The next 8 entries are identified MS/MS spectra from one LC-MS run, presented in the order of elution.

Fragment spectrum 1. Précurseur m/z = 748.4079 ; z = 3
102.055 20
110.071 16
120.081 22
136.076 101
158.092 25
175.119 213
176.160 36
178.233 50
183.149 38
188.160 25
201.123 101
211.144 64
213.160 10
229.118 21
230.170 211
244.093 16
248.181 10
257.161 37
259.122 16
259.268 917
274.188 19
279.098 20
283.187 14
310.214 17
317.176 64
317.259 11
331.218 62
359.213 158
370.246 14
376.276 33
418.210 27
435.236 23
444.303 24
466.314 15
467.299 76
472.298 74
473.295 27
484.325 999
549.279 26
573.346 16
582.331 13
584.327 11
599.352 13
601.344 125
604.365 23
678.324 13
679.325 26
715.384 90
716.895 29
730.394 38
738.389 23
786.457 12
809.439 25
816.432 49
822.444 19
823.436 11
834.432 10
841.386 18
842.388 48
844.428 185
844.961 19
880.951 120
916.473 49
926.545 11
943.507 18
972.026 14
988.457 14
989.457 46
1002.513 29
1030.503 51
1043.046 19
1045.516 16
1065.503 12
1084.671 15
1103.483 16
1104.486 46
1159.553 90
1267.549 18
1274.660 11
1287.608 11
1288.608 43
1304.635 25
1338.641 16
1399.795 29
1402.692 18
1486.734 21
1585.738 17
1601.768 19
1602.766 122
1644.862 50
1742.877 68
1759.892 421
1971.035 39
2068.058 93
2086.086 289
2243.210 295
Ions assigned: 175.12 is y1 +R; 274.19 is y2 +V; 484.33 is y4 +PL; 599.35 is y5 +D; 1084.67 is y7 +QK(tmt); 1399.80 is y9 +WE; 359.21 is b1 +(tmt)-E; 472.30 is b2 +I; 601.34 is b3 +E; 715.38 is b4 +N; 844.43 is b5 +E; 1030.50 is b6 +W; 1159.55 is b7 +E; 1287.61 is b8 +Q; 1644.86 is b9 +K(tmt); 1759.89 is b10 +D; 158.09 is y1-NH3; 257.16 is y2-NH3; 370.25 is y3-NH3; 466.31 is y4-H2O; 467.30 is y4-NH3; 582.33 is y5-NH3; 1742.88 is b10-NH3; 331.22 is a1; 444.30 is a2; 573.35 is a3; 816.43 is a5; 1002.51 is a6; 2243.21 is parent; 183.15 is int. PL-CO; 211.14 is int. PL; 213.16 is int. LV; 244.09 is int. EN; 310.21 is int. PLV; 473.30 is int. K(tmt)D; 730.39 is int. EQK(tmt)D; 102.06 is immonium E; 230.17 is tag ion
ID: (tmt)-EIENEWEQK(tmt)DPLVR [very high, 99%]
Theoretical neutral mass: 2242.1999 Da | Error: +0.9 ppm | Backbone bonds with an ion: 12 of 13 | Precursor neutral mass: 2242.202 Da

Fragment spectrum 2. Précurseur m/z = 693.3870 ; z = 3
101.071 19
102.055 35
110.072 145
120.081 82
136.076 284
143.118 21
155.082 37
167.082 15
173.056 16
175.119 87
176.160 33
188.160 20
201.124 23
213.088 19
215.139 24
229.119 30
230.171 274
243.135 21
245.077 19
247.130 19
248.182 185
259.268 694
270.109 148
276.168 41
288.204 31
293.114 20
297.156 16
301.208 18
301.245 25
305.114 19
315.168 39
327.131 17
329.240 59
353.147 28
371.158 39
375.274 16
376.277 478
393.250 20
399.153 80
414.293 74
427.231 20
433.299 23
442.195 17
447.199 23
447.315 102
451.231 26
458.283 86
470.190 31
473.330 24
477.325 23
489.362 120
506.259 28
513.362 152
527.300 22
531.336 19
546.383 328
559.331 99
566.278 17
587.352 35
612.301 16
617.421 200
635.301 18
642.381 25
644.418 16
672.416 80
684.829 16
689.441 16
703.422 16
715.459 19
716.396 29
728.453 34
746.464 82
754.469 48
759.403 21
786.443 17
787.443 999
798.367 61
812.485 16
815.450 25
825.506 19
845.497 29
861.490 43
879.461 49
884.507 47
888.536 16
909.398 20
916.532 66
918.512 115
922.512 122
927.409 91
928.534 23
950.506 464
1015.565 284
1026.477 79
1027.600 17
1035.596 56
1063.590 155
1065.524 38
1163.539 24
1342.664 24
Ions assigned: 376.28 is y1 +K(tmt); 489.36 is y2 +I; 546.38 is y3 +G; 617.42 is y4 +A; 746.46 is y5 +E; 861.49 is y6 +D; 918.51 is y7 +G; 1015.57 is y8 +P; 329.24 is b1 +(tmt)-V; 458.28 is b2 +E; 559.33 is b3 +T; 672.42 is b4 +L; 787.44 is b5 +D; 950.51 is b6 +Y; 1063.59 is b7 +L; 728.45 is y5-H2O; 301.25 is a1; 531.34 is a3; 644.42 is a4; 922.51 is a6; 1035.60 is a7; 155.08 is int. PG; 173.06 is int. GD; 201.12 is int. LD-CO; 215.14 is int. TL; 229.12 is int. LD; 245.08 is int. DE; 270.11 is int. PGD; 399.15 is int. PGDE; 470.19 is int. PGDEA; 102.06 is immonium E; 136.08 is immonium Y; 230.17 is tag ion
ID: (tmt)-VETLDYLPGDEAGIK(tmt) [very high, 99%]
Theoretical neutral mass: 2077.1349 Da | Error: +2.1 ppm | Backbone bonds with an ion: 14 of 14 | Precursor neutral mass: 2077.139 Da

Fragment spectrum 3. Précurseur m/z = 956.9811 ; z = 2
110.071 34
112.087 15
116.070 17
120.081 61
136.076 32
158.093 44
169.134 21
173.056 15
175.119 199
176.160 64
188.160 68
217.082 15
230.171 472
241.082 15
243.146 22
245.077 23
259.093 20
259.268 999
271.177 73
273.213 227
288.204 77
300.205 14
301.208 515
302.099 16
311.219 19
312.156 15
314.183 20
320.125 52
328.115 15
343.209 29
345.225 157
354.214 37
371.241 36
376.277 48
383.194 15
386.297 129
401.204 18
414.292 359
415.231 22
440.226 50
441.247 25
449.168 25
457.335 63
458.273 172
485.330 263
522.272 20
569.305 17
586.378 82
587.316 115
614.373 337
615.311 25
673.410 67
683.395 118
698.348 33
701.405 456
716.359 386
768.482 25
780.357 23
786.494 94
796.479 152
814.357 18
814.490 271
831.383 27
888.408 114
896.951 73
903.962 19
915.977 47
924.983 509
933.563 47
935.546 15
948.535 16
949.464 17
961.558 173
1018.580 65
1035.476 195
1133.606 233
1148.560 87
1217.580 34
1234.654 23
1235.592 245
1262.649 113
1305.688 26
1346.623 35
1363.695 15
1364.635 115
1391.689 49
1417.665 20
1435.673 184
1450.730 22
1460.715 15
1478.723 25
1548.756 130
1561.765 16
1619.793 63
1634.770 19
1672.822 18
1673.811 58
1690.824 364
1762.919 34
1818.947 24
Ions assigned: 175.12 is y1 +R; 288.20 is y2 +I; 522.27 is y4 +SM(ox); 780.36 is y6 +EE; 301.21 is b1 +(tmt)-A; 414.29 is b2 +L; 485.33 is b3 +A; 614.37 is b4 +E; 701.41 is b5 +S; 814.49 is b6 +I; 961.56 is b7 +F; 1018.58 is b8 +G; 1133.61 is b9 +D; 1262.65 is b10 +E; 1391.69 is b11 +E; 1478.72 is b12 +S; 158.09 is y1-NH3; 271.18 is y2-NH3; 371.24 is y3-CH4SO; 458.27 is y4-CH4SO; 587.32 is y5-CH4SO; 716.36 is y6-CH4SO; 831.38 is y7-CH4SO; 888.41 is y8-CH4SO; 1035.48 is y9-CH4SO; 1148.56 is y10-CH4SO; 1235.59 is y11-CH4SO; 1364.64 is y12-CH4SO; 1435.67 is y13-CH4SO; 1548.76 is y14-CH4SO; 683.40 is b5-H2O; 796.48 is b6-H2O; 1460.72 is b12-H2O; 1561.77 is b13-CH4SO; 273.21 is a1; 386.30 is a2; 457.34 is a3; 586.38 is a4; 673.41 is a5; 786.49 is a6; 933.56 is a7; 1234.65 is a10; 1363.70 is a11; 1450.73 is a12; 924.98 is parent-CH4SO 2+; 173.06 is int. GD; 217.08 is int. ES; 241.08 is int. EE-H2O; 245.08 is int. DE; 259.09 is int. EE; 302.10 is int. GDE; 320.13 is int. FGD; 401.20 is int. LAES; 449.17 is int. FGDE; 112.09 is immonium R-NH3; 120.08 is immonium F; 230.17 is tag ion
ID: (tmt)-ALAESIFGDEESM(ox)IR [very high, 99%]
Theoretical neutral mass: 1911.9451 Da | Error: +1.3 ppm | Backbone bonds with an ion: 14 of 14 | Precursor neutral mass: 1911.948 Da

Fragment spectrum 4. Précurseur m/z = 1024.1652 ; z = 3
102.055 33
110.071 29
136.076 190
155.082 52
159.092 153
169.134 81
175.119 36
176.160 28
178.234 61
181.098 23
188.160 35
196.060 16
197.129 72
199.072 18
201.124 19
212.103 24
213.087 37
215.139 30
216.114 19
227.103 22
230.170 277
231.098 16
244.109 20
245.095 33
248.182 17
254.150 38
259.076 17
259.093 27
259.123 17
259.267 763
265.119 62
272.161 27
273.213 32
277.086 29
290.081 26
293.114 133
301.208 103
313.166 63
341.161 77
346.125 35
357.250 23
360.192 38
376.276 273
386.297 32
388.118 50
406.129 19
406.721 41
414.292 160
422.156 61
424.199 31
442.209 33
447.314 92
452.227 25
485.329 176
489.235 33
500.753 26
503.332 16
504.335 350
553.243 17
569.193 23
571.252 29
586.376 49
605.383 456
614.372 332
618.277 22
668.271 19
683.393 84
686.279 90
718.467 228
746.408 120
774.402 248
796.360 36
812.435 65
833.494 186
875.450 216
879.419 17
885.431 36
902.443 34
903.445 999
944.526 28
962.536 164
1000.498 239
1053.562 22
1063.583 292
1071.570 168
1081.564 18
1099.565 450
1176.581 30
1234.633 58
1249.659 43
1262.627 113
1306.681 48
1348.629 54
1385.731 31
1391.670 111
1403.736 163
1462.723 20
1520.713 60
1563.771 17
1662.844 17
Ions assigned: 376.28 is y1 +K(tmt); 447.31 is y2 +A; 504.34 is y3 +G; 605.38 is y4 +T; 718.47 is y5 +I; 833.49 is y6 +D; 962.54 is y7 +E; 1063.58 is y8 +T; 1249.66 is y9 +W; 1306.68 is y10 +G; 1403.74 is y11 +P; 301.21 is b1 +(tmt)-A; 414.29 is b2 +L; 485.33 is b3 +A; 614.37 is b4 +E; 774.40 is b5 +C(cam); 903.45 is b6 +E; 1000.50 is b7 +P; 1099.57 is b8 +V; 1262.63 is b9 +Y; 1391.67 is b10 +E; 1520.71 is b11 +E; 944.53 is y7-H2O; 1385.73 is y11-H2O; 885.43 is b6-H2O; 1081.56 is b8-H2O; 273.21 is a1; 386.30 is a2; 586.38 is a4; 746.41 is a5; 875.45 is a6; 1071.57 is a8; 1234.63 is a9; 155.08 is int. PG; 169.13 is int. PV-CO; 197.13 is int. PV; 213.09 is int. TE-H2O; 215.14 is int. IT; 216.11 is int. GW-CO; 227.10 is int. EP; 231.10 is int. TE; 244.11 is int. GW; 245.10 is int. M(ox)P; 254.15 is int. ITG-H2O; 259.08 is int. EM(ox)-H2O; 259.09 is int. EE; 265.12 is int. YE-CO; 272.16 is int. ITG; 277.09 is int. EM(ox); 290.08 is int. EC(cam); 293.11 is int. YE; 341.16 is int. PGW; 346.13 is int. TED; 360.19 is int. PVY; 388.12 is int. EEM(ox)-H2O; 406.13 is int. EEM(ox); 422.16 is int. YEE; 442.21 is int. PGWT; 489.24 is int. EPVY; 569.19 is int. YEEM(ox); 571.25 is int. PGWTE; 618.28 is int. PVYEE; 686.28 is int. PGWTED; 102.06 is immonium E; 136.08 is immonium Y; 159.09 is immonium W; 230.17 is tag ion
ID: (tmt)-ALAEC(cam)EPVYEEM(ox)PGWTEDITGAK(tmt) [very high, 99%]
Theoretical neutral mass: 3069.4717 Da | Error: +0.7 ppm | Backbone bonds with an ion: 22 of 22 | Precursor neutral mass: 3069.474 Da

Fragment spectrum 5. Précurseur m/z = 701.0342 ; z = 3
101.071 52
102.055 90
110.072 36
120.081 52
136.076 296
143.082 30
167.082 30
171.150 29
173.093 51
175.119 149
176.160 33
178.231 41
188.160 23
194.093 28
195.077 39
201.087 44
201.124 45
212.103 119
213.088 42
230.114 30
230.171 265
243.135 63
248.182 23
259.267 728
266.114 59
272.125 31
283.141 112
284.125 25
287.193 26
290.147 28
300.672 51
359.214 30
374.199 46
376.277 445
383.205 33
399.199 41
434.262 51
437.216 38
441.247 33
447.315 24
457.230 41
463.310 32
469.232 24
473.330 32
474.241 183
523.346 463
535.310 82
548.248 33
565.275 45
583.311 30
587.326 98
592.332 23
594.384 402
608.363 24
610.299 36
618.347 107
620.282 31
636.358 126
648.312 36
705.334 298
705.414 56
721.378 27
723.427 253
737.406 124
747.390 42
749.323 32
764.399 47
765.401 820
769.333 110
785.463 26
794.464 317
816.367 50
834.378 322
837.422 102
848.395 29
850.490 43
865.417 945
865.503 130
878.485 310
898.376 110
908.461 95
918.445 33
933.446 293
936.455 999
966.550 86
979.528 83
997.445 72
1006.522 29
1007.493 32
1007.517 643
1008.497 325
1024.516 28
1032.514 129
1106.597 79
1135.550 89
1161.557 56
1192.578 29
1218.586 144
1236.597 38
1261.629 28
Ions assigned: 376.28 is y1 +K(tmt); 523.35 is y2 +F; 594.38 is y3 +A; 723.43 is y4 +E; 794.46 is y5 +A; 865.50 is y6 +A; 966.55 is y7 +T; 359.21 is b1 +(tmt)-E; 474.24 is b2 +D; 587.33 is b3 +I; 865.42 is b5 +DY; 936.46 is b6 +A; 1007.49 is b7 +A; 1135.55 is b8 +Q; 1236.60 is b9 +T; 705.41 is y4-H2O; 918.45 is b6-H2O; 1218.59 is b9-H2O; 837.42 is a5; 908.46 is a6; 272.13 is int. AAE; 101.07 is immonium Q; 102.06 is immonium E; 120.08 is immonium F; 136.08 is immonium Y; 230.17 is tag ion
ID: (tmt)-EDIDYAAQTAAEAFK(tmt) [very high, 99%]
Theoretical neutral mass: 2100.0781 Da | Error: +1.3 ppm | Backbone bonds with an ion: 13 of 14 | Precursor neutral mass: 2100.081 Da
Probably co-isolated: (tmt)-GFTTELEVVEGM(ox)QFDR [z=3] - 175.12 is y1; 290.15 is y2; 434.26 is b2; 437.22 is y3; 535.31 is b3; 565.28 is y4; 636.36 is b4; 765.40 is b5; 769.33 is y6; 878.49 is b6; 898.38 is y7; 997.45 is y8; 1106.60 is b8

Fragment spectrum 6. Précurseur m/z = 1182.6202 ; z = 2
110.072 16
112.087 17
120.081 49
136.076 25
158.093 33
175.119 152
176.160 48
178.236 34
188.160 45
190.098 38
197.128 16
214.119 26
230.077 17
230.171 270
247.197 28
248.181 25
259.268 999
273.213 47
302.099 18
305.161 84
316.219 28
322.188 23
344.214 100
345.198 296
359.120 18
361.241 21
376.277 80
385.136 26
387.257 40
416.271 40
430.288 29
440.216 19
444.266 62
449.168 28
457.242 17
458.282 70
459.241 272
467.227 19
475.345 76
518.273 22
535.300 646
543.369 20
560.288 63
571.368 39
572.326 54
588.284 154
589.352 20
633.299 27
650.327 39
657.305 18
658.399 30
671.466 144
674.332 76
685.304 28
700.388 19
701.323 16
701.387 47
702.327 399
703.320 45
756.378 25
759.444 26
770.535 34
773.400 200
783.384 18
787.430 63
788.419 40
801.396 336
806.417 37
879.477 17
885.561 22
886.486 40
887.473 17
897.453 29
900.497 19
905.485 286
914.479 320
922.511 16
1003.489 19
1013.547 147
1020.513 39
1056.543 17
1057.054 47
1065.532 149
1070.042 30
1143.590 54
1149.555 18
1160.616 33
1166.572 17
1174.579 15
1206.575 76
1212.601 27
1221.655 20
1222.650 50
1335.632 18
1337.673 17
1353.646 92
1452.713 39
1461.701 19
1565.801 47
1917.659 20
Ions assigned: 175.12 is y1 +R; 467.23 is y3 +YE; 1221.66 is y10; 345.20 is b1 +(tmt)-D; 444.27 is b2 +V; 572.33 is b3 +Q; 700.39 is b4 +Q; 900.50 is b6 +SI; 1143.59 is b8 +QD; 158.09 is y1-NH3; 416.27 is a2; 112.09 is immonium R-NH3; 136.08 is immonium Y; 230.17 is tag ion
ID: (tmt)-DVQQSIQDLTELQAVYER [high, 90%]
Theoretical neutral mass: 2363.2172 Da | Error: +3.7 ppm | Backbone bonds with an ion: 8 of 17 | Precursor neutral mass: 2363.226 Da

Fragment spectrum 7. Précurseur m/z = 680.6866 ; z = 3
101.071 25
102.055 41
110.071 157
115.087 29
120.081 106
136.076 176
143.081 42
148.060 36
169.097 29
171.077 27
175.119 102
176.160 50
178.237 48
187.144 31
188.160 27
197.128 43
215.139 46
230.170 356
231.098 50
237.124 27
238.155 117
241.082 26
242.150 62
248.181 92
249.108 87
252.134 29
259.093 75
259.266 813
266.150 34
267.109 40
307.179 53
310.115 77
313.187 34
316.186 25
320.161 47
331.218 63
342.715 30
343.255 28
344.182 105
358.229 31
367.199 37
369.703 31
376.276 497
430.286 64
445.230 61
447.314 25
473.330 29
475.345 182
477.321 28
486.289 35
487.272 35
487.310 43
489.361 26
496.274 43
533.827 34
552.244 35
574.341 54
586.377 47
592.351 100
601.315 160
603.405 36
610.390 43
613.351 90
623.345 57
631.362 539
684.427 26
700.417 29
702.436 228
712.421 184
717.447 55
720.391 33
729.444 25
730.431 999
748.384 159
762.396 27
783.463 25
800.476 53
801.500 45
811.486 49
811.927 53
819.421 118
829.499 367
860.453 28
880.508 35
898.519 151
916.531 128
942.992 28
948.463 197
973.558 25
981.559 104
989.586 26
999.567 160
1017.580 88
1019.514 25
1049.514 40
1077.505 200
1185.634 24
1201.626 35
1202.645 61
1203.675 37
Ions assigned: 376.28 is y1 +K(tmt); 475.35 is y2 +V; 603.41 is y3 +Q; 717.45 is y4 +N; 358.23 is b1 +(tmt)-Q; 487.27 is b2 +E; 601.32 is b3 +N; 748.38 is b4 +F; 819.42 is b5 +A; 948.46 is b6 +E; 1077.51 is b7 +E; 586.38 is y3-NH3; 700.42 is y4-NH3; 720.39 is a4; 1049.51 is a7; 101.07 is immonium Q; 102.06 is immonium E; 120.08 is immonium F; 230.17 is tag ion
ID: (tmt)-QENFAEEVM(ox)NQVK(tmt) [very high, 99%]
Theoretical neutral mass: 2039.0399 Da | Error: -1.0 ppm | Backbone bonds with an ion: 11 of 12 | Precursor neutral mass: 2039.038 Da

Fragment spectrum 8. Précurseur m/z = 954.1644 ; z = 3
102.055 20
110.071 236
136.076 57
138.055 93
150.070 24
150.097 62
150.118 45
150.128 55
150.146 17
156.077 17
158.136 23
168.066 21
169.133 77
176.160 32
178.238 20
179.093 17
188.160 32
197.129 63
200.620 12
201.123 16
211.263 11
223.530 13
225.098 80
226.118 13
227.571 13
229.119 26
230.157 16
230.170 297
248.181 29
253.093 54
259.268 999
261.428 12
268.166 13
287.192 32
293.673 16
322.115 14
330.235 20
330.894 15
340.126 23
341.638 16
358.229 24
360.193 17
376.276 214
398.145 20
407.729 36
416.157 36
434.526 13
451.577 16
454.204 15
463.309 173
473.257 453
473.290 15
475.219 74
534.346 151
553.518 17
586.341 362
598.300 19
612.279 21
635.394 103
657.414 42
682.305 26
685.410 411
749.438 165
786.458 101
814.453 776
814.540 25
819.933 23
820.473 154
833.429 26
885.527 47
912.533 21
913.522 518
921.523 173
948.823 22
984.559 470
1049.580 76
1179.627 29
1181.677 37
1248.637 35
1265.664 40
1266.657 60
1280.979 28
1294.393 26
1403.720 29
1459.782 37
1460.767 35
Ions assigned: 376.28 is y1 +K(tmt); 463.31 is y2 +S; 534.35 is y3 +A; 635.39 is y4 +T; 749.44 is y5 +N; 820.47 is y6 +A; 921.52 is y7 +T; 1049.58 is y8 +Q; 1265.66 is y10 +SE; 287.19 is b1 +(tmt)-G; 358.23 is b2 +A; 473.26 is b3 +D; 586.34 is b4 +L; 685.41 is b5 +V; 814.45 is b6 +E; 913.52 is b7 +V; 984.56 is b8 +A; 1248.64 is y10-NH3; 330.24 is a2; 657.41 is a5; 786.46 is a6; 885.53 is a7; 169.13 is int. PV-CO; 197.13 is int. PV; 201.12 is int. DL-CO; 225.10 is int. HS; 229.12 is int. DL; 253.09 is int. DH; 268.17 is int. VAP; 322.12 is int. DHS-H2O; 340.13 is int. DHS; 360.19 is int. PVY; 416.16 is int. YDH; 475.22 is int. PVYD; 612.28 is int. PVYDH; 102.06 is immonium E; 110.07 is immonium H; 136.08 is immonium Y; 230.17 is tag ion; 1266.66 is y10 iso1
ID: (tmt)-GADLVEVAPVYDHSEQTANTASK(tmt) [very high, 99%]
Theoretical neutral mass: 2859.4656 Da | Error: +2.0 ppm | Backbone bonds with an ion: 17 of 22 | Precursor neutral mass: 2859.471 Da

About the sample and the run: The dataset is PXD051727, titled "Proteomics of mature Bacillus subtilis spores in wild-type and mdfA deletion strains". Species of origin: Bacillus subtilis PY79. The proteins had been digested by trypsin. Measurements were performed with Orbitrap Fusion as the instrument.